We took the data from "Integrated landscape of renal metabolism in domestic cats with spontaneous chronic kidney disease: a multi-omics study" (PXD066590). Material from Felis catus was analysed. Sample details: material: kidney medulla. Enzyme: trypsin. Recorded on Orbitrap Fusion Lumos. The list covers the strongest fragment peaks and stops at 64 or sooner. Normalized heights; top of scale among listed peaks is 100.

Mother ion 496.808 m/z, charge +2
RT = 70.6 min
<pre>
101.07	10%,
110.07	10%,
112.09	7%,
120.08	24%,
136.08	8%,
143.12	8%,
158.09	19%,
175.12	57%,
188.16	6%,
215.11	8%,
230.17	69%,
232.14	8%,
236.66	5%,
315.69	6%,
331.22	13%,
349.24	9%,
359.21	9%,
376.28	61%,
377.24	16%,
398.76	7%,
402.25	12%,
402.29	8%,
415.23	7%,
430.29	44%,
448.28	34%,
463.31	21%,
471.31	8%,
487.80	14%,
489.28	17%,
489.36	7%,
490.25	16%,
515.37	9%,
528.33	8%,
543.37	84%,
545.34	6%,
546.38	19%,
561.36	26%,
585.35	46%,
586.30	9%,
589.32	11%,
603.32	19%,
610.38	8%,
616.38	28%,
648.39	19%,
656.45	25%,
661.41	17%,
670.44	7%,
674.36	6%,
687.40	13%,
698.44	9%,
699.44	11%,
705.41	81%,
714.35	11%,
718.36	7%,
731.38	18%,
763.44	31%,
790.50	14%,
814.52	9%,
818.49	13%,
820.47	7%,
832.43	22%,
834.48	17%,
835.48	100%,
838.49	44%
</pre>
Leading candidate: (+229.16)-FAISGIR
Est. probability: 98%
Molecular formula: C43[13C]4H78N11[15N]O11
Monoisotopic mass: 991.6018 Da
Explained intensity: 33%
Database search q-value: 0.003
Taxon: Felis catus
Order not shown by the fragments: none
Peak assignments: 705.41 b5+; 230.17 intact tag; 175.12 y1+; 448.28 b2+; 616.38 y6+; 561.36 b3+; 120.08 imm(F); 648.39 b4+; 158.09 y1-NH3+; 377.24 b1+; 487.80 parent-H2O++; 687.40 b5-H2O+; 349.24 a1+; 415.23 y4-NH3+; 112.09 imm(R-NH3); 545.34 y5+